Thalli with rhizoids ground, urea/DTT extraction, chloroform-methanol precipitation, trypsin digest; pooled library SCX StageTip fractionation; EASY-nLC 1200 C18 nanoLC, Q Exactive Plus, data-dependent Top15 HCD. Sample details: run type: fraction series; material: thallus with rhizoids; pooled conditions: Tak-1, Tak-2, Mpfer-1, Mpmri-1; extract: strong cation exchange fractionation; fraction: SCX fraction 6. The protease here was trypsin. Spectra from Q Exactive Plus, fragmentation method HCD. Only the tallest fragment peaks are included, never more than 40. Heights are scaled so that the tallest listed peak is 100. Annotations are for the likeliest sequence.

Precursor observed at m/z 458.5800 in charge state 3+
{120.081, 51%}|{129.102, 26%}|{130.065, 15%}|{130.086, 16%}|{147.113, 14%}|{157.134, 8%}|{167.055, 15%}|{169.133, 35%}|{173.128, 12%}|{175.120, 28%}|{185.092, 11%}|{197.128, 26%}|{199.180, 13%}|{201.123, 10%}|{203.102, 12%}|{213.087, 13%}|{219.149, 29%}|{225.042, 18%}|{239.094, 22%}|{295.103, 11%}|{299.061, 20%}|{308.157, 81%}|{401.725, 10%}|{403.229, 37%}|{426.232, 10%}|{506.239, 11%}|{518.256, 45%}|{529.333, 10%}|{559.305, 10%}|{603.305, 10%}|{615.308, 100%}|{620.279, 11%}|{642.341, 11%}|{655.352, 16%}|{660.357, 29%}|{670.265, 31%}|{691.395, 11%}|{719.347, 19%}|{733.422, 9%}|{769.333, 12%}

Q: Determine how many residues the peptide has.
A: Residues: 12.

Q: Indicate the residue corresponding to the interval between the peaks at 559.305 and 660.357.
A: The gap equals 101.052 and corresponds to threonine (T), which has a residue mass of 101.048.

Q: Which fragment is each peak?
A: VP-CO internal 169.133, TV-CO internal 173.128, y1 175.120, b2-H2O 185.092, VP internal 197.128, TV internal 201.123, b2 203.102, PD internal 213.087, y5²⁺ 308.157, y3 403.229, y4 518.256, b5 559.305, y5 615.308, b6-H2O 642.341, b6 660.357

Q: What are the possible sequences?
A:
1. TTLKDTVPDVER | 99%

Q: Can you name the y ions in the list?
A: y1, y3, y4 and y5.

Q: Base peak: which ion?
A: m/z 615.308 is y5: the last 5 residues (PDVER), charge 1+.

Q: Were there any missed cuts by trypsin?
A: 1 missed, following K4.